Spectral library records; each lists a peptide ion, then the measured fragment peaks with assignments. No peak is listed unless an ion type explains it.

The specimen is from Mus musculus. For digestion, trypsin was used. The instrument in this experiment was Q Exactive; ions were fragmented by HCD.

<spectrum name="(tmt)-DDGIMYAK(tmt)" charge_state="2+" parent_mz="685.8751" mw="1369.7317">
<mass_to_charge>230.170 345.199 376.276 447.313 460.224 517.246 602.335 610.376 630.330 741.417 761.370 911.523 924.432 1026.551</mass_to_charge>
<I>100 15 28 19 36 19 16 13 18 13 14 11 9 4</I>
<ann>"whole tag" "b1" "y1" "y2" "b2" "b3" "a4" "y3" "b4" "y4" "b5" "y6" "b6" "y7"</ann>
</spectrum>
Estimated confidence: 99%

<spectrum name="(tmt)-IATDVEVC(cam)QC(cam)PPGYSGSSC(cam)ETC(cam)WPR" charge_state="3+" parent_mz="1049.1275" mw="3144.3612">
<mass_to_charge>133.043 136.076 155.082 175.119 195.113 230.170 252.134 255.145 260.106 272.172 289.097 315.259 343.254 414.292 415.198 458.252 515.339 618.283 630.366 719.329 729.434 830.483 858.477 870.860 957.545 1326.522</mass_to_charge>
<I>43 22 22 31 10 44 24 14 9 77 47 12 22 14 11 20 8 11 88 14 41 10 100 15 45 11</I>
<ann>"Imm-C(cam)" "Imm-Y" "PG internal" "y1" "PP internal" "whole tag" "PPG internal" "y2-NH3" "VC(cam) internal" "y2" "C(cam)Q internal" "a1" "b1" "b2" "PPGY internal" "y3" "b3" "y4" "b4" "y5" "b5" "a6" "b6" "y15++" "b7" "y11"</ann>
</spectrum>
Estimated confidence: 99%

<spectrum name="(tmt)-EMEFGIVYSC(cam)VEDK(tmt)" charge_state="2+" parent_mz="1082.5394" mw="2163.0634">
<mass_to_charge>120.081 136.076 230.170 331.218 359.213 376.276 462.259 490.254 491.303 591.302 619.296 620.347 671.344 719.412 738.371 766.365 823.386 908.478 936.471 966.476 1035.540 1129.541 1228.615</mass_to_charge>
<I>3 5 100 15 30 56 5 18 10 10 32 7 7 3 5 11 28 9 16 7 10 6 5</I>
<ann>"Imm-F" "Imm-Y" "whole tag" "a1" "b1" "y1" "a2" "b2" "y2" "a3" "b3" "y3" "y9++" "y4" "a4" "b4" "b5" "a6" "b6" "y6" "b7" "y7" "y8"</ann>
</spectrum>
Estimated confidence: 99%

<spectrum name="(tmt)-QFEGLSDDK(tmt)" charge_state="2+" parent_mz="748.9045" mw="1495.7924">
<mass_to_charge>102.055 230.170 330.234 358.229 376.276 477.301 491.303 505.295 634.339 691.361 693.362 863.465 1006.506 1121.530 1139.578 1140.581</mass_to_charge>
<I>5 100 16 27 57 6 21 8 11 7 7 7 6 4 4 5</I>
<ann>"Imm-E" "whole tag" "a1" "b1" "y1" "a2" "y2" "b2" "b3" "b4" "y4" "y6" "b7" "b8" "y8" "y8 isotope"</ann>
</spectrum>
Estimated confidence: 99%

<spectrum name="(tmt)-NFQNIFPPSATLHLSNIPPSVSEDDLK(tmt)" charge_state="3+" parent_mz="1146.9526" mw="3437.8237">
<mass_to_charge>110.072 120.081 223.155 230.170 251.151 344.214 376.276 452.223 454.230 463.287 489.360 491.281 604.386 619.339 658.356 733.384 818.471 846.467 848.953 849.460 905.495 935.487 940.003 965.541 993.536 1315.694 1316.701</mass_to_charge>
<I>75 14 15 46 25 31 42 7 15 6 65 17 20 32 6 55 19 55 15 23 6 16 8 15 100 31 32</I>
<ann>"Imm-H" "Imm-F" "LH-CO internal" "whole tag" "LH internal" "b1" "y1" "HLSN internal" "PPSAT internal" "a2" "y2" "b2" "y3" "b3" "y10++" "b4" "a5" "b5" "b13++" "b13++ isotope" "b14++" "y6" "b15-H2O++" "a6" "b6" "y10" "y10 isotope"</ann>
</spectrum>
Estimated confidence: 99%

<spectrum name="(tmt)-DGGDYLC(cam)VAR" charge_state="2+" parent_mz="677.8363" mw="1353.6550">
<mass_to_charge>133.043 136.076 158.093 175.119 229.130 230.171 246.157 345.197 437.187 574.268 737.329 781.404 850.415 1010.468</mass_to_charge>
<I>27 25 31 76 9 100 18 36 9 85 41 37 30 48</I>
<ann>"Imm-C(cam)" "Imm-Y" "y1-NH3" "y1" "y2-NH3" "whole tag" "y2" "b1" "YLC(cam) internal" "b4" "b5" "y6" "b6" "y9"</ann>
</spectrum>
Estimated confidence: 99%